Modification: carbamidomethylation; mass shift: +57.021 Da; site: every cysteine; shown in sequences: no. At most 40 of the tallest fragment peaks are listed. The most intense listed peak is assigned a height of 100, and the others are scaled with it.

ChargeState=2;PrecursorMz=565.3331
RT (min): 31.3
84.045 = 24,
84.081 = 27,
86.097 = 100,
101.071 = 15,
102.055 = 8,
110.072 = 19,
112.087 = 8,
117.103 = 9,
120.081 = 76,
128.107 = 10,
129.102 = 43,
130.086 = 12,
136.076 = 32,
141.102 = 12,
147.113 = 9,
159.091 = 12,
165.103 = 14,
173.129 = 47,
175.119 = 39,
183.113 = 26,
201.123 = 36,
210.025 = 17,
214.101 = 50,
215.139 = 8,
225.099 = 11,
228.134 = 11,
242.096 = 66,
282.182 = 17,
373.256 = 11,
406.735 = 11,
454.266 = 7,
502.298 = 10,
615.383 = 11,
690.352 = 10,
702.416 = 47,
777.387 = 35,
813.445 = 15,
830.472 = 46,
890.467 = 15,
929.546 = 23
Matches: unknown
Observed mass: 1128.652 Da

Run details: Proteins were proteolysed with trypsin. Which instrument and fragmentation? Q Exactive HF and HCD.